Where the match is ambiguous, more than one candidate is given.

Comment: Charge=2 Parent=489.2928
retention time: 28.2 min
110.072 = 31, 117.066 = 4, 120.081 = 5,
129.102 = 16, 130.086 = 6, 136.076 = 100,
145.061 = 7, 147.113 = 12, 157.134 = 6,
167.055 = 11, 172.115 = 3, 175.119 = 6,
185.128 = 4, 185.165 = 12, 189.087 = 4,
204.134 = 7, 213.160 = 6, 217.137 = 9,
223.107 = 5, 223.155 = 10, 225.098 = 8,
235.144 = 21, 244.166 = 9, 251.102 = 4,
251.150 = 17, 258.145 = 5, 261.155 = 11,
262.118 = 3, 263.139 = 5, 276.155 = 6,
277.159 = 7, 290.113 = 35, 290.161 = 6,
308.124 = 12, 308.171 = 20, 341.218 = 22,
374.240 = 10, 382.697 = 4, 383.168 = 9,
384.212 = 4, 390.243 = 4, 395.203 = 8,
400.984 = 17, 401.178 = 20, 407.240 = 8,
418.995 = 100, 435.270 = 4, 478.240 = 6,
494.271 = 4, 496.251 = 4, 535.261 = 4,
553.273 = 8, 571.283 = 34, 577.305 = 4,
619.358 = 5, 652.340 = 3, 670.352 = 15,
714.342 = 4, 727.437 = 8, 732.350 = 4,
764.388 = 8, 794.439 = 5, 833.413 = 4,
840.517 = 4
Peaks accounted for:
147.113	y1
244.166	y2
341.218	y3
727.437	y7
840.517	y8
251.150	b2
435.270	b4
129.102	y1-H2O
130.086	y1-NH3
619.358	b6-H2O
223.155	a2
110.072	imm(H)
Matches:
#1 HLAITTPPK: very high
Formula: C45H76N12O12; Intensity explained: 19%; Backbone bonds with an ion: 6 of 8; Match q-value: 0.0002; Order taken from the database: A3-I4

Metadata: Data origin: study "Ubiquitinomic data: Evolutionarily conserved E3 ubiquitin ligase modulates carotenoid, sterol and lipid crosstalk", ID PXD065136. Sampled organism(s): Phaffia rhodozyma. The sample: strain: CBS 6938; genotype: wild type; material: cells; time: 12 h culture; extract: K-ε-GG ubiquitin remnant peptide enrichment. The peptides result from digestion with trypsin. Note that the data were acquired on Q Exactive HF-X with HCD fragmentation.